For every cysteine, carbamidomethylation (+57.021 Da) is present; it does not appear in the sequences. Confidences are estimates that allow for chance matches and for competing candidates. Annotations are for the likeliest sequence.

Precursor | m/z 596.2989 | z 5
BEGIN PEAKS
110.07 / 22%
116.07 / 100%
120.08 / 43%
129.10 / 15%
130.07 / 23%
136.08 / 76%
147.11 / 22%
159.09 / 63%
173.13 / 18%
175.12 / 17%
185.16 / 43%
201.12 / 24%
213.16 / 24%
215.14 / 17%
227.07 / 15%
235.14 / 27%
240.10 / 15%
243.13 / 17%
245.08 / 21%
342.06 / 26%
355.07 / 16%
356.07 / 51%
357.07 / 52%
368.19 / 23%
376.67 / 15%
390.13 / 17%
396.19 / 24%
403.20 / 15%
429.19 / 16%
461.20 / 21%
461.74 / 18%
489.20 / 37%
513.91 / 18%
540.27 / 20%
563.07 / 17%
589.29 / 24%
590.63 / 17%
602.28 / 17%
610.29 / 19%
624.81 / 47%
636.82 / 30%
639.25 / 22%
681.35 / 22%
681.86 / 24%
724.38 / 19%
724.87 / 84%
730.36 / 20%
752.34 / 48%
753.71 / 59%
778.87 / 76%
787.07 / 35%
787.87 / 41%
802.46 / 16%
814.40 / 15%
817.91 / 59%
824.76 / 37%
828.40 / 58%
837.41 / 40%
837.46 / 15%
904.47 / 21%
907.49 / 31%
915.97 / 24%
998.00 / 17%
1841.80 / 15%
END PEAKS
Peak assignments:
- y1, 147.11
- y10^2, 589.29
- y11^2, 624.81
- y12^2, 681.35
- y13^2, 724.87
- y14^2, 817.91
- y16^2, 915.97
- y20^3, 753.71
- b2, 245.08
- y1-H2O, 129.10
- b2-H2O, 227.07
- b3-H2O, 390.13
- b4-H2O, 489.20
- b5-H2O, 602.28
- internal AGHY, 429.19
- imm(H), 110.07
- imm(Y), 136.08
- imm(W), 159.09
- y12^2 isotope, 681.86
Interpretation: EDYVLVAGHYPVWSIAEHGPTHCLVK
Match confidence: strong, 90%
Modified residues: only the fixed ones
Intensity explained: 34%
Backbone bonds with an ion: 9 of 25
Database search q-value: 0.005
Measured neutral mass: 2976.458 Da
Residues the ladder does not order: E1-D2, Y3-V6, A7-Y10, P11-V12, E17-V25

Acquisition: Sample origin: Homo sapiens. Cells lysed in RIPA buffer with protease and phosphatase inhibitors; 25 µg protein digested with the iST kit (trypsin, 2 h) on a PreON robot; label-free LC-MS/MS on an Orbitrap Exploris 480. Conditions of this sample: material: PBMC-derived macrophages; treatment: untreated; time: 48 h; medium: RPMI-1640 with 5% human serum and M-CSF. The sample was digested using trypsin. Which instrument and fragmentation? Orbitrap Exploris 480 and HCD.